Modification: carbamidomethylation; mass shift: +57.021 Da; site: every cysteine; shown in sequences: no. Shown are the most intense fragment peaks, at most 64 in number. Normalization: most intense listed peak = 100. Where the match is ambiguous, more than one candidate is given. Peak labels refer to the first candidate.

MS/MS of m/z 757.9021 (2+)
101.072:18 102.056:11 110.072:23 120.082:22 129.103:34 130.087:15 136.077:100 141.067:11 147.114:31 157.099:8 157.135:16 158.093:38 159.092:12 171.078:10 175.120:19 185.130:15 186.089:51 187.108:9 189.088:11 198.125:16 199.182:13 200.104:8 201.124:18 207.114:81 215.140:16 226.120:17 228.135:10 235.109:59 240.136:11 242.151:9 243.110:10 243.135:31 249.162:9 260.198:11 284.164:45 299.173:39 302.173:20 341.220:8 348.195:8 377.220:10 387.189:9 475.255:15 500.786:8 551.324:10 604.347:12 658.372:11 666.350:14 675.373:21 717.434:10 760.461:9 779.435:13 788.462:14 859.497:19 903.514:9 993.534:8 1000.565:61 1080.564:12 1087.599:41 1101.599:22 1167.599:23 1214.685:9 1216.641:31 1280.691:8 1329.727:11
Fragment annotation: y_1 at 175.120; y_3 at 377.220; y_5 at 604.347; y_6 at 717.434; y_7 at 903.514; y_8 at 1000.565; y_8^2+ at 500.786; y_9 at 1087.599; y_10 at 1216.641; y_11 at 1329.727; b_2 at 186.089; b_3 at 299.173; a_2 at 158.093; int(LNI) at 341.220; imm. E at 102.056; imm. W at 159.092
Sequences that fit:
1. NALESPWLNITTR, probability 0.90
PTMs: none; Chemical formula: C67H107N19O21; Theoretical neutral mass: 1513.7889 Da; Precursor mass error: +0.5 ppm; Matched intensity: 28%; Cleavages seen: 9 of 12; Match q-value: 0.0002; Protein match: Large ribosomal subunit protein uL5m (CAALFM_C207680WA, A0A1D8PHY2); Protein positions: 145-157; Protein's organism: Candida albicans; Observed mass: 1513.790 Da; Residues whose order the peaks leave open: N1-A2, N9-I10

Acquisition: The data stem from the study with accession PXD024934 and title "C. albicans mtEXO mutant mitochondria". Taxon: Candida albicans. The sample: material: isolated mitochondria; extract: FASP trypsin digest. The digesting enzyme was trypsin. Acquired on LTQ Orbitrap Elite with HCD.